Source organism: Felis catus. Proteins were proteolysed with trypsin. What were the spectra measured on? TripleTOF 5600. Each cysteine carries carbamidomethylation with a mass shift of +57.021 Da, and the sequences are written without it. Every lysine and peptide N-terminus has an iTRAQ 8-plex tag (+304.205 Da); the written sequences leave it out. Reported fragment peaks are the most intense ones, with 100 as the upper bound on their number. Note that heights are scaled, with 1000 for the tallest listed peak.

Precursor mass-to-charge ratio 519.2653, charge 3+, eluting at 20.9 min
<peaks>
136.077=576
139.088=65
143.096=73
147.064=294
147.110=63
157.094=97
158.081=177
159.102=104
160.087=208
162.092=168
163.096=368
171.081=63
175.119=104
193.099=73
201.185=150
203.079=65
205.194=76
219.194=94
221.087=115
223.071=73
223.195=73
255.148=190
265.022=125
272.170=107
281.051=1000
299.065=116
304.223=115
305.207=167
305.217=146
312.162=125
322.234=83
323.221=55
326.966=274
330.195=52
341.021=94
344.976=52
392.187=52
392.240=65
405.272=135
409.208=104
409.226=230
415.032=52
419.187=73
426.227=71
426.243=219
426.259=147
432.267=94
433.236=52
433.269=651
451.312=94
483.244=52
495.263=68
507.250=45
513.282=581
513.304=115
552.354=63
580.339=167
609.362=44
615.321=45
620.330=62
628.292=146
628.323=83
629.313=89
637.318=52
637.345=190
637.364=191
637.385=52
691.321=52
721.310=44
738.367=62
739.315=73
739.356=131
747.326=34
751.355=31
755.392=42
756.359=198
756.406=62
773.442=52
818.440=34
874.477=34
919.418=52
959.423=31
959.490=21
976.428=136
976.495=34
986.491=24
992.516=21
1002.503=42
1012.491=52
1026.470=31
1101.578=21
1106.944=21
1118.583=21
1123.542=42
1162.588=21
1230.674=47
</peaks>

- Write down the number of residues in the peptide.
  The peptide has 11 residues.

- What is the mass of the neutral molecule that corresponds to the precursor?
  Evaluating 3 × (m/z − 1.00728) gives 1554.774 Da.

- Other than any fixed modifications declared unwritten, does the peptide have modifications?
  Nope.

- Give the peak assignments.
  y1 175.12 | y2 272.17 | y4 426.24 | y5 513.28 | y6 628.29 | y7 756.36 | y8 919.42 | y9 976.43 | b1 433.27 | b2 580.34 | b3 637.36 | y2-NH3 255.15 | y3-NH3 312.16 | y4-NH3 409.23 | y5-H2O 495.26 | y7-H2O 738.37 | y9-NH3 959.42 | b3-NH3 620.33 | b6-NH3 1026.47 | a1 405.27 | a2 552.35 | a3 609.36 | immonium Y 136.08

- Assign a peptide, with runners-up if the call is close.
  1) QFGYQDSPGPR [99%]

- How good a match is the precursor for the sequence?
  The calculated m/z is 519.2651, so the error is +0.5 ppm.

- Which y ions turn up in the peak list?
  y1, y2, y4, y5, y6, y7, y8 and y9.